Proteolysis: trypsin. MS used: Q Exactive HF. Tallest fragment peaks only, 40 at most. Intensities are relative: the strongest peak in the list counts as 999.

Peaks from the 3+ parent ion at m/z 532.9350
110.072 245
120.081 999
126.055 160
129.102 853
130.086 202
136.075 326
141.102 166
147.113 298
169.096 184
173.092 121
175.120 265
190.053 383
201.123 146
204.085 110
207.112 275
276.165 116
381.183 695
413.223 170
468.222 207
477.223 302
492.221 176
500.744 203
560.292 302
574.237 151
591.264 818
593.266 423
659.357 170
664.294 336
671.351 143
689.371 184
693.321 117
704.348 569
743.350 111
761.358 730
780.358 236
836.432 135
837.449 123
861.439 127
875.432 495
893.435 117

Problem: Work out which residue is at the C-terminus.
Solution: Arginine (R).

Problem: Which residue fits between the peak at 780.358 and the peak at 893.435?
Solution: With a residue mass of 113.084, leucine or isoleucine (L/I) matches the gap of 113.077.

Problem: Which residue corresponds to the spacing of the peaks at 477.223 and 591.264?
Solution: Difference 114.041, in line with asparagine (N) (residue mass 114.043).

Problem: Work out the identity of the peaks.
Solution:
175.120 → y1 +R
477.223 → y4 +GMN
591.264 → y5 +N
704.348 → y6 +L
173.092 → b2 +TA
381.183 → b4 +AH
468.222 → b5 +S
693.321 → b7 +PQ
780.358 → b8 +S
893.435 → b9 +L
574.237 → y5-NH3
875.432 → b9-H2O
110.072 → immonium H

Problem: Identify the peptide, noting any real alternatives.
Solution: TAAHSPQSLLNGMNR (99%)
Likely also present: M[Oxidation]KLNVSFPATGC[Carbamidomethyl]QK [z=3] - y1 147.113, y4 492.221, y5 593.266, y7 761.358, b7 836.432